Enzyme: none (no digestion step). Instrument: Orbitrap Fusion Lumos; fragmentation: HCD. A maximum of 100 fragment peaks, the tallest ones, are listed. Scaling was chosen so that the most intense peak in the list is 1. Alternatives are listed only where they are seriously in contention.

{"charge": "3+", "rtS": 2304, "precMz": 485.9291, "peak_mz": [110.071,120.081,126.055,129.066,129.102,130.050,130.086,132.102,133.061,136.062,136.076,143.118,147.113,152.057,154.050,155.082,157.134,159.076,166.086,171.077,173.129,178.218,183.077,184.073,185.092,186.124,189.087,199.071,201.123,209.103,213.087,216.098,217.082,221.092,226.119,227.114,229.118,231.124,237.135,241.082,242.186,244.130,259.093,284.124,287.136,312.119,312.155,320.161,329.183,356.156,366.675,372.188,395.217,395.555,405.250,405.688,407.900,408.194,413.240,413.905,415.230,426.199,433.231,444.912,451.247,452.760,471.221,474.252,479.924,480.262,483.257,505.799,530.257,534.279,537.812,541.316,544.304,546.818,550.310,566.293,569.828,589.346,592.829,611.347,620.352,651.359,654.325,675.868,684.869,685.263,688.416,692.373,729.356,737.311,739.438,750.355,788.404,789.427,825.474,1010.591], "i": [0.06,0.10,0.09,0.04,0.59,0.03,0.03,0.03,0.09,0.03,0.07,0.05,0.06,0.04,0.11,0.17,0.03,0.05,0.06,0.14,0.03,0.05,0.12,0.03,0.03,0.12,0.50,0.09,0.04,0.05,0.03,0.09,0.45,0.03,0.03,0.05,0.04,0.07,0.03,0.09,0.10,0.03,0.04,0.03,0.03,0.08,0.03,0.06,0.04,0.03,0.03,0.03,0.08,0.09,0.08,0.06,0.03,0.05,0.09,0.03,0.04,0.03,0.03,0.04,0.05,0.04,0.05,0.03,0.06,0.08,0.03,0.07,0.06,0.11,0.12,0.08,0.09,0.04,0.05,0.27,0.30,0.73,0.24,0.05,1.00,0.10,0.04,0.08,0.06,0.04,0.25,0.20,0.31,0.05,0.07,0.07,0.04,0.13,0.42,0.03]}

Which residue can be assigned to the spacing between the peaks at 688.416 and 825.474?
Observed difference: 137.058. Matching residue: histidine (H). Residue mass: 137.059.

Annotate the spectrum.
620.35	y12++
589.35	y5+
189.09	a2+
217.08	b2+
825.47	y7+
569.83	y11++
688.42	y6+
186.12	internal-GK
120.08	immonium F
199.07	b2-H2O+
413.24	y7++
675.87	y13-H2O++
480.26	p-H2O+++ iso1
541.32	y10++
750.36	b8-H2O+
505.80	y9++
479.92	p-H2O+++
110.07	immonium H
684.87	y13++
166.09	y1+
611.35	y12-H2O++
159.08	internal-TG
129.07	internal-GA
413.91	y12+++
287.14	internal-TGAG
237.14	internal-HV
1010.59	y9+

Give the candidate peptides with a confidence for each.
{"SETGAGKHVPRAVF": "99%"}